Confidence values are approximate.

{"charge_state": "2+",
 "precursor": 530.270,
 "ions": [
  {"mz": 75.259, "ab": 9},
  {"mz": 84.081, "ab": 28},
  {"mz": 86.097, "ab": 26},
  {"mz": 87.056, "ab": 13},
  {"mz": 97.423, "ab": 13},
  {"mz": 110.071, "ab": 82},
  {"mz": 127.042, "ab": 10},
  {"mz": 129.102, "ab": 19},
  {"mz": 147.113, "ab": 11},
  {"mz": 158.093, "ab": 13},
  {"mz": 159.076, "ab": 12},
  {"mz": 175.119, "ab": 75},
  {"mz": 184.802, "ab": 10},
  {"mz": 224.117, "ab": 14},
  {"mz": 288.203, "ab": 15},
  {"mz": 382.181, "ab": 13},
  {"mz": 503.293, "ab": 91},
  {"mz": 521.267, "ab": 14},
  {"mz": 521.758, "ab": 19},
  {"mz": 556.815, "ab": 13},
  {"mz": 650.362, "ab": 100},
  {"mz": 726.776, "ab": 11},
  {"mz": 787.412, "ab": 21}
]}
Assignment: GTNHFTLNR (0.99)
PTMs: none
Matched intensity: 70%
Bonds covered: 4 of 8
From protein: SnoaL-like domain-containing protein (NVIE_013000, A0A060HJT8)
Position in protein: 110-118
Organism: Nitrososphaera viennensis
Measured neutral mass: 1058.525 Da
Order taken from the database: G1-T2, N3-H4, T6-N8
Peaks accounted for: y(5) (650.362) | y(4) (503.293) | Imm-H (110.071) | y(1) (175.119) | Imm-L/I (86.097) | precursor-NH3^2+ (521.758) | precursor-H2O^2+ (521.267) | y(1)-NH3 (158.093) | Imm-N (87.056) | b(2) (159.076)

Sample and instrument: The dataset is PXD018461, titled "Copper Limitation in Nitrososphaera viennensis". The biological material was derived from Nitrososphaera viennensis EN76. Cleaved with trypsin. Acquisition instrument: Q Exactive Plus. Multiply charged fragments may be listed at their singly charged m/z, since the data were charge-deconvoluted.